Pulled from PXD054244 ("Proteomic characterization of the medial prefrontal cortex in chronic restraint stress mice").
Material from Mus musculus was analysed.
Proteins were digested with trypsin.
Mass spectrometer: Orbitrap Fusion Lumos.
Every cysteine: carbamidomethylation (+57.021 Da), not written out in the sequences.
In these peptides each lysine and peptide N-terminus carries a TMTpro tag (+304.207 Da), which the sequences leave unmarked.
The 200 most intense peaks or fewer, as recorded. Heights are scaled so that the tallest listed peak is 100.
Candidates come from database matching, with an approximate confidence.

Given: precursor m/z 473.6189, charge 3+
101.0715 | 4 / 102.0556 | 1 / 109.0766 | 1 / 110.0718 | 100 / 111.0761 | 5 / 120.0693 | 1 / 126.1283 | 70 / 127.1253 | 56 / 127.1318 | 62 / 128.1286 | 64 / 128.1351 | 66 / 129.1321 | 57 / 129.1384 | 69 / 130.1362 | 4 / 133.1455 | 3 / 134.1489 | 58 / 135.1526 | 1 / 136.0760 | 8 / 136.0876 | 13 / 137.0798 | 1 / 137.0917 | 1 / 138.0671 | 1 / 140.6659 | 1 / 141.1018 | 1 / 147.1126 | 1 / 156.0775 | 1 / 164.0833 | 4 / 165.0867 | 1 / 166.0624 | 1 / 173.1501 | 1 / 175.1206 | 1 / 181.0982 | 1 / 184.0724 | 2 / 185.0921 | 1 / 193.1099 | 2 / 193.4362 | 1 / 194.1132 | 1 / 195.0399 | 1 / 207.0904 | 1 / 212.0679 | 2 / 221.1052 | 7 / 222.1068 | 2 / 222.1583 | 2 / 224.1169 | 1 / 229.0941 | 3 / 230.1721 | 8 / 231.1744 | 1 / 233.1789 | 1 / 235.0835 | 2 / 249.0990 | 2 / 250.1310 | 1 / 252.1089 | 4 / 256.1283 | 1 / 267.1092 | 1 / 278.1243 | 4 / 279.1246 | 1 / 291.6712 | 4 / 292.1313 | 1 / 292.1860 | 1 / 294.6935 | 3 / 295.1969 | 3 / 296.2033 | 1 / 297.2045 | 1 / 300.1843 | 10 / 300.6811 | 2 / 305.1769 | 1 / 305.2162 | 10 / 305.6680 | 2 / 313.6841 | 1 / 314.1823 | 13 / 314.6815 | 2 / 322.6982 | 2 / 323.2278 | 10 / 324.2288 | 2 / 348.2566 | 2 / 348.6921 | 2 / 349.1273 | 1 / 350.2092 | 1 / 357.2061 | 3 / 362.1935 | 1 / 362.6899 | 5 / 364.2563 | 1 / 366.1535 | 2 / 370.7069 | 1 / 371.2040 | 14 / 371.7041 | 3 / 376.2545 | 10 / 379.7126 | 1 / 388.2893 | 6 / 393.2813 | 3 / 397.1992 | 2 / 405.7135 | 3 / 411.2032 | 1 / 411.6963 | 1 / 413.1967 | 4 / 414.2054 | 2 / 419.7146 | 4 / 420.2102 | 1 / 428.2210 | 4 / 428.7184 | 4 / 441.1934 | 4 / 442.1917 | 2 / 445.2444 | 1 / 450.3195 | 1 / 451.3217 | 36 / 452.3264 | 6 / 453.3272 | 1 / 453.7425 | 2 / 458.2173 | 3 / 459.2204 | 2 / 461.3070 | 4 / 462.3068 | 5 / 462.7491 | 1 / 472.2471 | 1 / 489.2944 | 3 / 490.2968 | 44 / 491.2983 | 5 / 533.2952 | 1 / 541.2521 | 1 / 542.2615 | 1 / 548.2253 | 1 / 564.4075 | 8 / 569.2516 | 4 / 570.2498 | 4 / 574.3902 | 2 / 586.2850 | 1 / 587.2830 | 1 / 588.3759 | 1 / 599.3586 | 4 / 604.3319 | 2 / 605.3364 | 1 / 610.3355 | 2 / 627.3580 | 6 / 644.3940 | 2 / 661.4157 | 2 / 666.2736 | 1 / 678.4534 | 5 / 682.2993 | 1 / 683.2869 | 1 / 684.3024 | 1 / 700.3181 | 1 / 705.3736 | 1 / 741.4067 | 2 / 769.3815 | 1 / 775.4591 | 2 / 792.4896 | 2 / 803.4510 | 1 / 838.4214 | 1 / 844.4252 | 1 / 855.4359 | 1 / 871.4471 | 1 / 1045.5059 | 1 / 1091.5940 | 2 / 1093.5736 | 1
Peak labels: y(1) +K at 451.3217, y(2) +I at 564.4075, y(3) +N at 678.4534, y(4) +N at 792.4896, b(1) +A at 376.2545, b(2) +N at 490.2968, b(3) +H at 627.3580, b(3)^2+ at 314.1823, b(4) +N at 741.4067, b(4)^2+ at 371.2040, b(5) +N at 855.4359, b(5)^2+ at 428.2210, y(3)-17 at 661.4157, y(4)-17 at 775.4591, b(3)-17 at 610.3355, b(3)-18^2+ at 305.1769, b(3)-17^2+ at 305.6680, b(4)-18^2+ at 362.1935, b(4)-17^2+ at 362.6899, b(5)-17 at 838.4214, b(5)-17^2+ at 419.7146, a(1) at 348.2566, a(2) at 462.3068, a(3) at 599.3586, internal NH-28 at 224.1169, internal NN at 229.0941, internal NH at 252.1089, internal NHN at 366.1535, imm H at 110.0718, tag ion at 305.2162, reporter at 126.1283, reporter at 127.1253, reporter at 127.1318, reporter at 128.1286, reporter at 128.1351, reporter at 129.1321, reporter at 129.1384, reporter at 130.1362, reporter at 133.1455, reporter at 134.1489, reporter at 135.1526, imm H 13C at 111.0761, b(3)^2+ 13C at 314.6815, b(4)^2+ 13C at 371.7041, b(5)^2+ 13C at 428.7184, y(1) 13C at 452.3264, y(1) 13C2 at 453.3272, b(2) 13C at 491.2983
Candidates, best first:
1. ANHNNIK [very high, 99%]
Molecular formula: C49[13C]14H105N15[15N]4O17
Error: +4.3 ppm
Share of listed intensity explained: 79%
Bond coverage: 6 of 6
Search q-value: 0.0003
Protein: Rho GTPase-activating protein 44 (Arhgap44, Q5SSM3)
Location: 373-379
Organism: Mus musculus